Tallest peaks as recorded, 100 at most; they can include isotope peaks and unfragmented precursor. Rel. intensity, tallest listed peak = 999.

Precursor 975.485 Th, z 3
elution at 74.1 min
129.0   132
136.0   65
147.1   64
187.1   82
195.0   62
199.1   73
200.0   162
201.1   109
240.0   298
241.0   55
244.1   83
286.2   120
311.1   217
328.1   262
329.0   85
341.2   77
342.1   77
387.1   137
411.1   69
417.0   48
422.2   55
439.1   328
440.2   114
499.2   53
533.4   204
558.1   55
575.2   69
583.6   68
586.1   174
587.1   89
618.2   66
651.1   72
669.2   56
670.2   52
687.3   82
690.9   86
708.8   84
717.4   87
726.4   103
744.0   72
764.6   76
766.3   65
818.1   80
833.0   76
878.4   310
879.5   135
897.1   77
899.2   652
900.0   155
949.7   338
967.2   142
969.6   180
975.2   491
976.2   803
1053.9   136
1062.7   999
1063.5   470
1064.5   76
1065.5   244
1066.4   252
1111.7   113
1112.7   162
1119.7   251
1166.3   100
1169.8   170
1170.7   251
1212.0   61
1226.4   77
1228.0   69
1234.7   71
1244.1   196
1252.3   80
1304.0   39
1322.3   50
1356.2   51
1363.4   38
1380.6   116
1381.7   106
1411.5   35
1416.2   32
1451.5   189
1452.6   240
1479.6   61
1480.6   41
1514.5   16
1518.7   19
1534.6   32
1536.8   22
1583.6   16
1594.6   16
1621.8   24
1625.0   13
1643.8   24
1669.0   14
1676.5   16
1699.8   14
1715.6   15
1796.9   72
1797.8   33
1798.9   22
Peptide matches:
* [-17.0265]-QQAQFTNPETPGYVGFANLPNQVHRK	99%
Modifications: cyclisation to pyroglutamate on the N-terminus | Chemical formula: C131H194N38O39 | Explained intensity: 43% | Bond coverage: 15 of 25 | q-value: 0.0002 | Neutral mass: 2923.433 Da
Annotation: y19++ at 1062.7 | y16++ at 899.2 | y17++ at 949.7 | b4 at 439.1 | y7 at 878.4 | b2 at 240.0 | y20++ at 1119.7 | b3 at 311.1 | prec-H2O+++ at 969.6 | b5 at 586.1 | y21++ at 1169.8 | b18++ at 967.2 | y19-NH3++ or y19-H2O++ at 1053.9 | y7 13C at 879.5 | y1-H2O at 129.0 | y12 at 1380.6 | y3 at 440.2 | y12 13C at 1381.7 | b5 13C at 587.1 | y12++ at 690.9 | y19+++ at 708.8 | b6 at 687.3 | y16 at 1796.9 | a4 at 411.1 | imm(Y) at 136.0 | y1 at 147.1 | y13 at 1479.6 | b6-H2O at 669.2 | y13 13C at 1480.6 | y16 13C at 1797.8 | b15-H2O at 1583.6 | y15 at 1699.8

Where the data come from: Material from Xenopus laevis was analysed. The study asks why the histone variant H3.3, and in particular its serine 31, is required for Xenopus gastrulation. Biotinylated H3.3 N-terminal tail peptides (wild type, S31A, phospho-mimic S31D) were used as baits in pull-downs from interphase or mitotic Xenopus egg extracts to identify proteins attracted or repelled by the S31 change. Recorded for this sample: material: egg extract; extract: biotinylated H3.3 N-terminal tail peptide pull-down, streptavidin beads. Protein digestion was performed with trypsin. Data were collected with HCD fragmentation on Orbitrap Fusion. Low-resolution MS/MS; allow 0.5 m/z on fragment masses.